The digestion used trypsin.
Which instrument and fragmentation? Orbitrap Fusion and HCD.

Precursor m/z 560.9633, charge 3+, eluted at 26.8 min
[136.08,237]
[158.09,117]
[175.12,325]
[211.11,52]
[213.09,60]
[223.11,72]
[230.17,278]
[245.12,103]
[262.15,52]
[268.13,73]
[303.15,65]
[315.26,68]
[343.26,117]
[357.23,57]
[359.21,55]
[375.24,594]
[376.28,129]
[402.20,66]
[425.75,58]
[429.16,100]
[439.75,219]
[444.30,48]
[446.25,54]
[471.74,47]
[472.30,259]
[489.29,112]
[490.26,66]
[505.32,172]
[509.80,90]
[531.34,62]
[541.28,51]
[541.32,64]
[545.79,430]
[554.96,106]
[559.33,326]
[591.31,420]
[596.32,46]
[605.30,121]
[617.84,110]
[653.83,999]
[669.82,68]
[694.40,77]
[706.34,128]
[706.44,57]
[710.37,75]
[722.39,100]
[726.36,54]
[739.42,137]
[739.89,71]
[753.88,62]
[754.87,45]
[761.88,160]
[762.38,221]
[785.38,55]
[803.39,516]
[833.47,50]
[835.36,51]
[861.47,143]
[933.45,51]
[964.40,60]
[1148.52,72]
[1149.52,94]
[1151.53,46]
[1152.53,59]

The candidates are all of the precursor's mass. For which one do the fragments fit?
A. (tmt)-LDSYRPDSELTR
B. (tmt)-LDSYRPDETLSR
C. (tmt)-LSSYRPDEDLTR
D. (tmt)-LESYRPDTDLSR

Best fit: D
b and y ion matches: 4 for A, 8 for B, 4 for C and 20 for D.

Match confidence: 0.99
Interpreted peaks:
mz,ion
175.12,y1
262.15,y2
375.24,y3
490.26,y4
591.31,y5
706.34,y6
803.39,y7
402.20,y7^2
605.30,y10^2
669.82,y11^2
343.26,b1
472.30,b2
559.33,b3
722.39,b4
439.75,b5^2
545.79,b7^2
596.32,b8^2
653.83,b9^2
710.37,b10^2
753.88,b11^2
158.09,y1-NH3
245.12,y2-NH3
357.23,y3-H2O
785.38,y7-H2O
471.74,y8-NH3^2
541.32,b3-H2O
861.47,b5-NH3
315.26,a1
444.30,a2
531.34,a3
694.40,a4
554.96,p-H2O^3
213.09,internal-PD
429.16,internal-PDTD
136.08,imm Y
230.17,cleaved tag